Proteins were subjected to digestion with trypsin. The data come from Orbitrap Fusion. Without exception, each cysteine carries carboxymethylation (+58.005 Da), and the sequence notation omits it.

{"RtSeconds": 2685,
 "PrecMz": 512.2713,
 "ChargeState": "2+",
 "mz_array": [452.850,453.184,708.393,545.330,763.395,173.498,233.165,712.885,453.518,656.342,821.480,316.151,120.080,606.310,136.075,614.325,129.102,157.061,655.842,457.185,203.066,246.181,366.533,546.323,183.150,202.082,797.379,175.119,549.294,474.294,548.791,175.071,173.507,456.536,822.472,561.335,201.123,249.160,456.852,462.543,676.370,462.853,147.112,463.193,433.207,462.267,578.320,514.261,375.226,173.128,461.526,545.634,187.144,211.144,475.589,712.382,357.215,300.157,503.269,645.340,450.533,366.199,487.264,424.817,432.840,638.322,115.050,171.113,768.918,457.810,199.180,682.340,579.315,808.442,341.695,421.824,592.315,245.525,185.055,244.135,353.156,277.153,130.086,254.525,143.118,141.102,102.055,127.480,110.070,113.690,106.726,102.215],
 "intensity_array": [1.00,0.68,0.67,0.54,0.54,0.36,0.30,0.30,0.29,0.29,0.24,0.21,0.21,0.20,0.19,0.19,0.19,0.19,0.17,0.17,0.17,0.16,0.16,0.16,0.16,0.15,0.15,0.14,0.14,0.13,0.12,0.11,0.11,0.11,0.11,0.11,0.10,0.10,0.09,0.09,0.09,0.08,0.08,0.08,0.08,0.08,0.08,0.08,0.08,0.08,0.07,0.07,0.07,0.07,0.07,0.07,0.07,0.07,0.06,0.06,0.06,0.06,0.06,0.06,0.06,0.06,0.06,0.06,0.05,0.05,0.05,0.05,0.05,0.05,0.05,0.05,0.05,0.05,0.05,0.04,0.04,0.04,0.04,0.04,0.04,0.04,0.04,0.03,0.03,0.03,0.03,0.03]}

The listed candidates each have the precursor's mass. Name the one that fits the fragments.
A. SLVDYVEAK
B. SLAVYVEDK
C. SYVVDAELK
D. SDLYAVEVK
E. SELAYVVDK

D - SDLYAVEVK.

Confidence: near certain
Peak assignments:
102.055 → Imm-E
129.102 → y1-H2O
130.086 → y1-NH3
136.075 → Imm-Y
147.112 → y1
175.071 → a2
185.055 → b2-H2O
203.066 → b2
246.181 → y2
300.157 → int. AVE
316.151 → b3
357.215 → y3-H2O
375.226 → y3
474.294 → y4
503.269 → prec-H2O++
545.330 → y5
708.393 → y6
821.480 → y7